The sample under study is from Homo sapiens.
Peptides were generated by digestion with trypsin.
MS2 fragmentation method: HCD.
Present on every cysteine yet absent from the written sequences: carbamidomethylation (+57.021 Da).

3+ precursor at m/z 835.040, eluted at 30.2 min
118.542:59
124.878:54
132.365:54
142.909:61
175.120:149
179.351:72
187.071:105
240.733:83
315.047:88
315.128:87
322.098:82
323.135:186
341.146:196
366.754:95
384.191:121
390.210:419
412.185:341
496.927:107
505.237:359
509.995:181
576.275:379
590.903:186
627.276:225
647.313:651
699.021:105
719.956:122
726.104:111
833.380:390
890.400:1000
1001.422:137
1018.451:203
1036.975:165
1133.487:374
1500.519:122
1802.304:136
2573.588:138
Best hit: EQTAPTGQGADIEADQGGEAADSQR selected as M+1 - fairly confident
Mods: none; Chemical formula: C98H156N32O45; Theoretical neutral mass: 2501.0902 Da; Explained intensity: 68%; Backbone bonds with an ion: 10 of 24; Protein: Coiled-coil domain-containing protein 8 (CCDC8, Q9H0W5); Taxon: Homo sapiens; Observed mass: 2502.098 Da (M+1 peak)
Explained peaks:
118.542:59 [?]
124.878:54 [?]
132.365:54 [?]
142.909:61 [?]
175.120:149 [y1]
179.351:72 [?]
187.071:105 [internal-AD]
240.733:83 [?]
315.047:88 [?]
315.128:87 [?]
322.098:82 [?]
323.135:186 [?]
341.146:196 [b3-H2O]
366.754:95 [?]
384.191:121 [internal-PTGQ]
390.210:419 [y3]
412.185:341 [b4-H2O]
496.927:107 [?]
505.237:359 [y4]
509.995:181 [?]
576.275:379 [y5]
590.903:186 [?]
627.276:225 [?]
647.313:651 [y6]
699.021:105 [?]
719.956:122 [?]
726.104:111 [?]
833.380:390 [y8]
890.400:1000 [y9]
1001.422:137 [y10-NH3]
1018.451:203 [y10]
1036.975:165 [y21^2]
1133.487:374 [y11]
1500.519:122 [?]
1802.304:136 [?]
2573.588:138 [?]